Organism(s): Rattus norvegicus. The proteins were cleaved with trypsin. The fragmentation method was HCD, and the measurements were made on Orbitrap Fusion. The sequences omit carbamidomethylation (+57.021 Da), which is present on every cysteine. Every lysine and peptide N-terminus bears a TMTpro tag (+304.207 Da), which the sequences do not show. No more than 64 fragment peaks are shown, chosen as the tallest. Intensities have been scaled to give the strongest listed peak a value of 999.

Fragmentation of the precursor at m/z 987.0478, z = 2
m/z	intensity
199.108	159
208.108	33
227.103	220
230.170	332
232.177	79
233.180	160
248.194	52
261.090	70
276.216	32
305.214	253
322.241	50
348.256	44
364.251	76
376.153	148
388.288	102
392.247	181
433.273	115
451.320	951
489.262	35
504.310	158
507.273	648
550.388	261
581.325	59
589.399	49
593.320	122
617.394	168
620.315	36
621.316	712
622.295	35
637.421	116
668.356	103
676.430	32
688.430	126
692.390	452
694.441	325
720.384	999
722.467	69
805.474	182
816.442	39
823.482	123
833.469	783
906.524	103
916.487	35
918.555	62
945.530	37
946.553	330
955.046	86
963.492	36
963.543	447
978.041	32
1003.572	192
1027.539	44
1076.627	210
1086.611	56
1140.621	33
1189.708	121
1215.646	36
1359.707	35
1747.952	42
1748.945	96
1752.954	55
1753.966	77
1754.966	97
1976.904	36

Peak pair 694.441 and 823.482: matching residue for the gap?
Taking the difference yields 129.041, in agreement with glutamate (E), residue mass 129.043.

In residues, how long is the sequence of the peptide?
13 residues.

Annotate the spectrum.
720.384 b4; 451.320 y1; 833.469 b5; 621.316 b3; 507.273 b2; 692.390 a4; 963.543 y7-CH4SO; 946.553 b6; 694.441 y4; 550.388 y2; 305.214 cleaved tag; 1076.627 y8-CH4SO; 1003.572 b7; 805.474 y5-H2O; 392.247 b1; 823.482 y5; 593.320 a3; 1189.708 y9-CH4SO; 637.421 y3; 906.524 y6-CH4SO; 955.046 p-CH4SO^2+; 364.251 a1; 918.555 a6; 1086.611 b8-CH4SO; 1027.539 y7; 816.442 b5-NH3; 1215.646 b9-CH4SO; 1359.707 b11-CH4SO; 489.262 b2-H2O; 1140.621 y8; 978.041 p-H2O^2+; 676.430 y4-H2O

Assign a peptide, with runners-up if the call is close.
SDNVLLGM[+15.9949]EGSVK (0.99)

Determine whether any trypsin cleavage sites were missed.
No.

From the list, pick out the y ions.
y1, y2, y3, y4, y5, y7 and y8.